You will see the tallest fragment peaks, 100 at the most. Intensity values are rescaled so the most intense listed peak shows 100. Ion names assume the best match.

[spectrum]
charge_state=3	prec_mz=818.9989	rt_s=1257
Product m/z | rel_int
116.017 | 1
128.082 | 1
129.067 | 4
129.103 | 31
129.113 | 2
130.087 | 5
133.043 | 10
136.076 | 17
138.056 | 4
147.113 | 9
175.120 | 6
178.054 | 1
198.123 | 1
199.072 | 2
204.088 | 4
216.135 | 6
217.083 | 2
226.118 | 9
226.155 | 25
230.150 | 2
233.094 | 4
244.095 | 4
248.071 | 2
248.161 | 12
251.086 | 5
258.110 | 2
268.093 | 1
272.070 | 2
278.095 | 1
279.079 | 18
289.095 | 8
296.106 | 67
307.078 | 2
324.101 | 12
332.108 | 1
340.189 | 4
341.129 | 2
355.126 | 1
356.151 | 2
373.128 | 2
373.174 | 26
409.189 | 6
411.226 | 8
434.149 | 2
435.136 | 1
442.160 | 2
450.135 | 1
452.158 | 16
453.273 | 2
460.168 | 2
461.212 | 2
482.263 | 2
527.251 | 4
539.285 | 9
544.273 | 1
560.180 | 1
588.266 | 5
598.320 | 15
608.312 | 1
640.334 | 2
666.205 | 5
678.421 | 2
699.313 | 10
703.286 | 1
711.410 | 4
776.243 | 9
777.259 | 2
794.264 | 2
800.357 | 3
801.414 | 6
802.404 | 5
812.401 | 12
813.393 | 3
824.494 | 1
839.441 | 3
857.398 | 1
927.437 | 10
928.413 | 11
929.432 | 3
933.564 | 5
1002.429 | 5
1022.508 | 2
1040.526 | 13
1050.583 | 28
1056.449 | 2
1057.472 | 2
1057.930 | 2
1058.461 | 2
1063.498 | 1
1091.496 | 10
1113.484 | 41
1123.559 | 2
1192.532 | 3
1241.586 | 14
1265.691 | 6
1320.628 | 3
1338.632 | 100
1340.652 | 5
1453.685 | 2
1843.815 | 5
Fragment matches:
* 129.067 = GA internal
* 129.103 = y1-H2O
* 130.087 = y1-NH3
* 133.043 = a1
* 136.076 = immonium Y
* 147.113 = y1
* 199.072 = DT-H2O internal
* 217.083 = DT internal
* 226.155 = PK internal
* 230.150 = y2-H2O
* 248.071 = C(+57.02)S internal
* 248.161 = y2
* 289.095 = QC(+57.02) internal
* 296.106 = a2
* 324.101 = b2
* 332.108 = DTD internal
* 411.226 = y3
* 434.149 = b3-H2O
* 435.136 = b3-NH3
* 452.158 = b3
* 482.263 = y4
* 527.251 = PKGED internal
* 539.285 = y5
* 640.334 = PKGEDL internal
* 699.313 = y6
* 812.401 = y7
* 927.437 = y8
* 1002.429 = y18++
* 1056.449 = y9
* 1057.930 = y19-NH3++
* 1113.484 = y10
* 1241.586 = y11
* 1320.628 = y12-H2O
* 1338.632 = y12
* 1453.685 = y13
* 1843.815 = y17
What it could be:
- C(+57.02)YQC(+57.02)SSDTDPKGEDLC(+57.02)GAYTK | almost certain, 99%
Mods: carbamidomethylation on C1, carbamidomethylation on C4 and carbamidomethylation on C16
Calculated mass: 2453.9774 Da
Error: -1.0 ppm
Share of listed intensity explained: 61%
Cleavages seen: 16 of 20
Protein: Uncharacterized protein LOC727126 (727126, A0A7M7G0D7)
Residues whose order the peaks leave open: C1-Y2, S5-T8

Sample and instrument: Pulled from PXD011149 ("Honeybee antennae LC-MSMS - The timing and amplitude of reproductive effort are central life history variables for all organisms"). The sample originates from Apis mellifera. Enzymatic digestion was performed using trypsin. Measurements were performed with Q Exactive as the instrument.